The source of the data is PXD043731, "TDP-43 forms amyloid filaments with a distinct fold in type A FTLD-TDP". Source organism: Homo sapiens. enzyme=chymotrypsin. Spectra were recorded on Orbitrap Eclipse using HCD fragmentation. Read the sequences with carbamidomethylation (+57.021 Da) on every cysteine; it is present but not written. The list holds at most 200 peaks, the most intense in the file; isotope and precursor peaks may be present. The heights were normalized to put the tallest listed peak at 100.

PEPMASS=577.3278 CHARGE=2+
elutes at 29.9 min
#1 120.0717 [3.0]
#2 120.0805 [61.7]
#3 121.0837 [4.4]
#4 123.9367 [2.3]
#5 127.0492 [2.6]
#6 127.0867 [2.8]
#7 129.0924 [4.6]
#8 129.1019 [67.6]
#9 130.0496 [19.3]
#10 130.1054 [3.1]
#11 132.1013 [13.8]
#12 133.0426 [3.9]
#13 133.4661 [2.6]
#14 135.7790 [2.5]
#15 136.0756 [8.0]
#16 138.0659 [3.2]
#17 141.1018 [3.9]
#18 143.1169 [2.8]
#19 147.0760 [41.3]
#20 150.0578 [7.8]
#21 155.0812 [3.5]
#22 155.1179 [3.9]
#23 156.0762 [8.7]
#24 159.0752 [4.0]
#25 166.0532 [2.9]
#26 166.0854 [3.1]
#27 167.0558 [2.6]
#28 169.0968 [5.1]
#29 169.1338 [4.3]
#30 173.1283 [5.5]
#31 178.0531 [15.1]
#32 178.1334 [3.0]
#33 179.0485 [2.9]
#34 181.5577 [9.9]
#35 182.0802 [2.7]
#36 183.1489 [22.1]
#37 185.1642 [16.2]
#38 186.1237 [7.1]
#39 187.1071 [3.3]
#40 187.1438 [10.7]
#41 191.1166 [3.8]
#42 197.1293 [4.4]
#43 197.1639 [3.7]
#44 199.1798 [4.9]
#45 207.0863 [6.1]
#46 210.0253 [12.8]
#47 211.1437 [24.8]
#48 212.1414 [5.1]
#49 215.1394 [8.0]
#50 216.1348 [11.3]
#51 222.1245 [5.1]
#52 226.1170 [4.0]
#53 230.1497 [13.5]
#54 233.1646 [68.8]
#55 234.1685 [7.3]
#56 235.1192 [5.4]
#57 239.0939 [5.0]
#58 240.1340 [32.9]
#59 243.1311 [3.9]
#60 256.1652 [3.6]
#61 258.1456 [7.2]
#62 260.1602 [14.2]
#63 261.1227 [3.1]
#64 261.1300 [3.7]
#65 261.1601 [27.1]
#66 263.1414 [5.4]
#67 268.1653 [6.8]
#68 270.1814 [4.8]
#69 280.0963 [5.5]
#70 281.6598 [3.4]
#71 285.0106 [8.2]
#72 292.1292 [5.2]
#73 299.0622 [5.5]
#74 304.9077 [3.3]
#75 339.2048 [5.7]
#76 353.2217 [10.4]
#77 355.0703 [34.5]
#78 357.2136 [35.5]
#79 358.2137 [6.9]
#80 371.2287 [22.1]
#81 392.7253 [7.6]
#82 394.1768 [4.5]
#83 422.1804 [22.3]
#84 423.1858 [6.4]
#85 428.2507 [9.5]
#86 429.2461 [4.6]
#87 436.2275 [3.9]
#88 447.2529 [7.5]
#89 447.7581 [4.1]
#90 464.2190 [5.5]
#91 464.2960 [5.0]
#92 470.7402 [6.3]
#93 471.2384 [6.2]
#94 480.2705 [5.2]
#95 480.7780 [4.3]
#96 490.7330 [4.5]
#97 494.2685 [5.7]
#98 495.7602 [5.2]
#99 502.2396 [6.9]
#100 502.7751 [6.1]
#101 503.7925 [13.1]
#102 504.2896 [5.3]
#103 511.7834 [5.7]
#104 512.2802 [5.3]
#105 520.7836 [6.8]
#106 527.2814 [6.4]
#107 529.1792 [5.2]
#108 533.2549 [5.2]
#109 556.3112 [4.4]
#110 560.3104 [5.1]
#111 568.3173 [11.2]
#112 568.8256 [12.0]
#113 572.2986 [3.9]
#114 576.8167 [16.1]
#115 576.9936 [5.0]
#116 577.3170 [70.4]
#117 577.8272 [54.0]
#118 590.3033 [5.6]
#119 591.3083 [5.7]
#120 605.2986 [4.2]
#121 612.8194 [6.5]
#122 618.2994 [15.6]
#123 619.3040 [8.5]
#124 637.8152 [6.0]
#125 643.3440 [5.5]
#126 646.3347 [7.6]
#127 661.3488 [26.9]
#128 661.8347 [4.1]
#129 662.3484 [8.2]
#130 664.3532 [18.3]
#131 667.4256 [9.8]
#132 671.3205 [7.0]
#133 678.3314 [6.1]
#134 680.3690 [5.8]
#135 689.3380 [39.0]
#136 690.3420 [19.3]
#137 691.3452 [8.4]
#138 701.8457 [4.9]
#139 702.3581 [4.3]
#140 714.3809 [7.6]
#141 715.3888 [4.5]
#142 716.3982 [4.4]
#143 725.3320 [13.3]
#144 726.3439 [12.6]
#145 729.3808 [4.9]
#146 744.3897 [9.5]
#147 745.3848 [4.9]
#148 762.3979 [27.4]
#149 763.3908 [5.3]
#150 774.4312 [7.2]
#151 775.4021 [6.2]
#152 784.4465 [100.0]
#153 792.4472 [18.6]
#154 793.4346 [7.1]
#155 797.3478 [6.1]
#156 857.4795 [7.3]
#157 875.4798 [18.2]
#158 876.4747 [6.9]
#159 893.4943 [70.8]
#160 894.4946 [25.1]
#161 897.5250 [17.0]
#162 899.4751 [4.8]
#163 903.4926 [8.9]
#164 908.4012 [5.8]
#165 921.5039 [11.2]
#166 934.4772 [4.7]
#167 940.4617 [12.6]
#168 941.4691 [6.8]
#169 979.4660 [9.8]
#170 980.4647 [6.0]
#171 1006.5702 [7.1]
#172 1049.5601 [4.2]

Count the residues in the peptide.
Peptide length = 10 residues.

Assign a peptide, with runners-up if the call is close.
#1 FLTKKSSETL (prob. 0.99)

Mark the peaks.
132.1013 -> y1 +L; 664.3532 -> y6; 893.4943 -> y8 +TK; 447.2529 -> y8^2; 1006.5702 -> y9 +L; 503.7925 -> y9^2; 261.1601 -> b2 +FL; 353.2217 -> b6^2; 792.4472 -> b7 +S; 921.5039 -> b8 +E; 511.7834 -> b9^2 +T; 215.1394 -> y2-H2O; 646.3347 -> y6-H2O; 774.4312 -> y7-H2O; 875.4798 -> y8-H2O; 903.4926 -> b8-H2O; 502.7751 -> b9-H2O^2; 233.1646 -> a2; 568.3173 -> p-H2O^2; 120.0805 -> immonium F; 121.0837 -> immonium F+i; 234.1685 -> a2+i; 447.7581 -> y8^2+i; 504.2896 -> y9^2+i; 512.2802 -> b9^2+i; 894.4946 -> y8+i

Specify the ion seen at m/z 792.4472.
m/z 792.4472 corresponds to b7, i.e. the first 7 residues (FLTKKSS), charge 1+.

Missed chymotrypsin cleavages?
2, on the C-terminal side of F1 and L2.

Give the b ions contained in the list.
b2, b6, b7, b8 and b9.

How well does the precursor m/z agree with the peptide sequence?
The deviation from the calculated m/z of 577.3268 is +1.7 ppm.